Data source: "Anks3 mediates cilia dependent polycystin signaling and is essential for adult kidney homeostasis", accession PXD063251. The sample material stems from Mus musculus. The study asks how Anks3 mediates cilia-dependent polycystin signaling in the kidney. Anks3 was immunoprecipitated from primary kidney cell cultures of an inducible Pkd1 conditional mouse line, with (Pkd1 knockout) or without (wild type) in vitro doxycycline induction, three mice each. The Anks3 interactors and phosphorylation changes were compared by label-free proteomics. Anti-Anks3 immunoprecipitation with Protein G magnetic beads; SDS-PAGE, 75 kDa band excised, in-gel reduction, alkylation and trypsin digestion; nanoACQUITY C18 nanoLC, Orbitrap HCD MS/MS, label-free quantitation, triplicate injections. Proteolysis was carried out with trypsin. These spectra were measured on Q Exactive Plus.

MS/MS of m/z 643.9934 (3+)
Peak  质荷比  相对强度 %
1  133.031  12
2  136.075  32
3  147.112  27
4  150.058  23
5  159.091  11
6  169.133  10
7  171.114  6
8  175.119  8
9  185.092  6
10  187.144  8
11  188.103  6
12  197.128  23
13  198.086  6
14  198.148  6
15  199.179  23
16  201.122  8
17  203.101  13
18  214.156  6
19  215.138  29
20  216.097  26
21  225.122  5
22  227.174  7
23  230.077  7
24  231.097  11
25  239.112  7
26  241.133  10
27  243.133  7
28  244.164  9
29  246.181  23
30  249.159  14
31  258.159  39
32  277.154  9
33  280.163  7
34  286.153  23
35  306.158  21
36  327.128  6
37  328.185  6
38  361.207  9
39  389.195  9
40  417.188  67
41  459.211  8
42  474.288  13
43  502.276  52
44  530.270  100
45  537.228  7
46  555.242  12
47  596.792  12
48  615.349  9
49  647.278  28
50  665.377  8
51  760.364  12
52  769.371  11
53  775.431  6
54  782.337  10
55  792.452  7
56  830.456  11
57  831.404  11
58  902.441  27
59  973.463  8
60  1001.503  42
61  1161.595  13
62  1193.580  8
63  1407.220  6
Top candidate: NTELDPVTTEEQVLDVK, probability 90%
Modified residues: none
Molecular formula: C82H136N20O33
Calculated mass: 1928.9579 Da
Precursor error: +0.3 ppm
Explained intensity: 16%
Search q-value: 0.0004
From protein: Mitofusin-2 (Mfn2, Q80U63)
Protein positions: 63-79
Taxon: Mus musculus
Order not shown by the fragments: N1-T2, E3-V7, T8-E10, E11-V13
Peak labels:
147.112 → y1
188.103 → a2
198.086 → b2-H2O
216.097 → b2
246.181 → y2
327.128 → b3-H2O
361.207 → y3
474.288 → y4
555.242 → b5-H2O
769.371 → b7
830.456 → y7
1161.595 → y10